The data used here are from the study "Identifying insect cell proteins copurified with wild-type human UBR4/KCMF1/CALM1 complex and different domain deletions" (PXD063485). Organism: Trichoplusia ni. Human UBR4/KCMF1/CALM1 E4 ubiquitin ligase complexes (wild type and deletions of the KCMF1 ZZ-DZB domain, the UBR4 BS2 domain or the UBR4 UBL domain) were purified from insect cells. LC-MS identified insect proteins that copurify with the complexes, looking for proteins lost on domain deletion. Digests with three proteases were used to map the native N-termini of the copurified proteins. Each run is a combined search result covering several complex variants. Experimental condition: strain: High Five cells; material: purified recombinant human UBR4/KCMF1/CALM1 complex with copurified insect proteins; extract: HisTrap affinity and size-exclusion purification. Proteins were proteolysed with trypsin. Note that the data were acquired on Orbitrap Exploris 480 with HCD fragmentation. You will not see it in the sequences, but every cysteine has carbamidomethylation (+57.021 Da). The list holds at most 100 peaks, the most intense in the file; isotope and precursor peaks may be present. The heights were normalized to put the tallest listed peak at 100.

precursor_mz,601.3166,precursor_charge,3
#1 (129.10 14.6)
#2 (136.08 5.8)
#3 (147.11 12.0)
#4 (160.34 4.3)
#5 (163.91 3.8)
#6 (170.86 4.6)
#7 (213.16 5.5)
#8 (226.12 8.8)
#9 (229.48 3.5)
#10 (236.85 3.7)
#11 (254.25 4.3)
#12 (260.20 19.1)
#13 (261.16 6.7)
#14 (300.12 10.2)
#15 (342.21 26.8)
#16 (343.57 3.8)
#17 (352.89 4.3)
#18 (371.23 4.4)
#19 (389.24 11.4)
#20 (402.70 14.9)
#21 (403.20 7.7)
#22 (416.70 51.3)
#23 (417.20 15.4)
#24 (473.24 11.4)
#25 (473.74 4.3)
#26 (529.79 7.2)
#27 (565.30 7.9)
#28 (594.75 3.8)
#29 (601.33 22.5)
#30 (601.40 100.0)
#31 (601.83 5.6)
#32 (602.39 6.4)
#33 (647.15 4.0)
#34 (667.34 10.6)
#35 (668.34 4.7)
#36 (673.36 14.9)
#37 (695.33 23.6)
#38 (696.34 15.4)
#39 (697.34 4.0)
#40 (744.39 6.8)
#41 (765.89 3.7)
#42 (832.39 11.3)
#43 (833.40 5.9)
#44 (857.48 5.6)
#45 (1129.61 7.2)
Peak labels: y1-18 = 129.10 | imm(Y) = 136.08 | y1 = 147.11 | y2 = 261.16 | int(PSD) = 300.12 | b6^2 = 416.70 | b6^2+i = 417.20 | b7^2 = 473.24 | b7^2+i = 473.74 | b8^2 = 529.79 | b9^2 = 565.30 | precursor^3 = 601.33 | a5 = 667.34 | a5+i = 668.34 | y6 = 673.36 | b5 = 695.33 | b5+i = 696.34 | b5+2i = 697.34 | y7 = 744.39 | b6 = 832.39 | b6+i = 833.40 | y8 = 857.48 | b9 = 1129.61
Assignment: RNFNYHILAPSDLNK [99%]
Modifications: none
Elemental formula: C81H124N24O23
Error: +0.5 ppm
Bonds covered: 7 of 14
From protein: Cleavage and polyadenylation specificity factor 73 isoform X1 (LOC113501978, A0A7E5WG57)
Residues: 492-506
Taxon: Trichoplusia ni
Measured neutral mass: 1800.928 Da